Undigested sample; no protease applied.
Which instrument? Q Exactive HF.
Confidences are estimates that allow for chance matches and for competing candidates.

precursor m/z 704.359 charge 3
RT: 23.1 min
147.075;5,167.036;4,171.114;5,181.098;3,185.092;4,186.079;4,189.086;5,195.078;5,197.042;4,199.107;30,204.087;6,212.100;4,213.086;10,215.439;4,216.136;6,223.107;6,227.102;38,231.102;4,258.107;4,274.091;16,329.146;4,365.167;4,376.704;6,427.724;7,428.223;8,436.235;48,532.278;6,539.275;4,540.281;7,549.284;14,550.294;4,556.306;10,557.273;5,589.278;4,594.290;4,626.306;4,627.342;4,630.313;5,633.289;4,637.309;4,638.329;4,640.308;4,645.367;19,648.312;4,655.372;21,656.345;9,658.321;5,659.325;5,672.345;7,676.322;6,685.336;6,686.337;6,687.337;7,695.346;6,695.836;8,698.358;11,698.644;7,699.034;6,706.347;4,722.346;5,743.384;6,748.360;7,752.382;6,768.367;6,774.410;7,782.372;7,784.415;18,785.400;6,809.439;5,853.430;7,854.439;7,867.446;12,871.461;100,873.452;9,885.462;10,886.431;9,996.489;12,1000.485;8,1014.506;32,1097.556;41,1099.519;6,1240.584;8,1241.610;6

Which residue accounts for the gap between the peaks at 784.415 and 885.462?
That is a gap of 101.047, so it matches threonine (T) (residue mass 101.048).

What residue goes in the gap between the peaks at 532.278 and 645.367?
gap=113.089; residue=leucine or isoleucine (L/I); residue mass=113.084

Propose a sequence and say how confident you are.
KVEQAVETEPEPELRQQT
Confidence: high

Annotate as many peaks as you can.
internal EP-CO: 199.107
internal EP: 227.102
y2-NH3: 231.102
internal EQ: 258.107
internal EQA: 329.146
y7-NH3^2: 427.724
y7-NH3^2 M+1: 428.223
y7^2: 436.235
y4: 532.278
b5-NH3: 539.275
y9-H2O^2: 540.281
y9^2: 549.284
b5: 556.306
y5: 645.367
b6: 655.372
precursor-H2O^3: 698.358
y6: 774.410
b7: 784.415
y7-NH3: 854.439
b8-H2O: 867.446
y7: 871.461
b8: 885.462
b17^2: 996.489
b9: 1014.506
y9: 1097.556
b11: 1240.584

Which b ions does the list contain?
b5, b6, b7, b8, b9, b11 and b17.

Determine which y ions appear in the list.
y4, y5, y6, y7 and y9.